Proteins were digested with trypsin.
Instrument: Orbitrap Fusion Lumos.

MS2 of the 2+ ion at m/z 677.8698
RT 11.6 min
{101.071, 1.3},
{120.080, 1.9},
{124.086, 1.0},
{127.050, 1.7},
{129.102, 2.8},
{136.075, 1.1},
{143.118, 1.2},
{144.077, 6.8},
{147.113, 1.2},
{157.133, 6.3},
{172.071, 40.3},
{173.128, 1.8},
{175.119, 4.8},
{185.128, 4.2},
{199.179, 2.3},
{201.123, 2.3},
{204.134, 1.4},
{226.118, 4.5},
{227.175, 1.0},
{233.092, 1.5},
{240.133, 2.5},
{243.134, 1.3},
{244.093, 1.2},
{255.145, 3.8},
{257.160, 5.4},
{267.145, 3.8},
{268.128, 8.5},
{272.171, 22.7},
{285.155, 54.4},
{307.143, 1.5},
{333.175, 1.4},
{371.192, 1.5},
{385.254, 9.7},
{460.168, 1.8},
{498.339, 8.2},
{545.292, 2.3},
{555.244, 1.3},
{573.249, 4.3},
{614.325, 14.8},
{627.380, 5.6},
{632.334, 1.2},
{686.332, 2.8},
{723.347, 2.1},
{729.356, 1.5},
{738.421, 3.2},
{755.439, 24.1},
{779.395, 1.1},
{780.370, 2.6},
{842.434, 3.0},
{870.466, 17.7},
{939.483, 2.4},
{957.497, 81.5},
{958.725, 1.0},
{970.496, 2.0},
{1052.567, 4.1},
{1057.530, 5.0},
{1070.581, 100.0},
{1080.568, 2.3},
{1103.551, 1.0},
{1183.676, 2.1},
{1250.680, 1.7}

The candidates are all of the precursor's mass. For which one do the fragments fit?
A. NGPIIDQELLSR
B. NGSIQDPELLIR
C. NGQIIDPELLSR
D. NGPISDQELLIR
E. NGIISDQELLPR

Choice E, NGIISDQELLPR. Matched b and y ions per candidate: 3 for A, 3 for B, 3 for C, 3 for D and 12 for E.

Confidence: 99%
Matched peaks:
175.119,y1 +R
272.171,y2 +P
385.254,y3 +L
498.339,y4 +L
627.380,y5 +E
755.439,y6 +Q
870.466,y7 +D
957.497,y8 +S
1070.581,y9 +I
1183.676,y10 +I
172.071,b2 +NG
285.155,b3 +I
255.145,y2-17
939.483,y8-18
1052.567,y9-18
267.145,b3-18
268.128,b3-17
144.077,a2
257.160,a3
173.128,IS-28 internal
199.179,II-28 internal
201.123,IS internal
227.175,II internal
243.134,EL internal
244.093,DQ internal
371.192,QEL internal
460.168,SDQE internal
101.071,imm. Q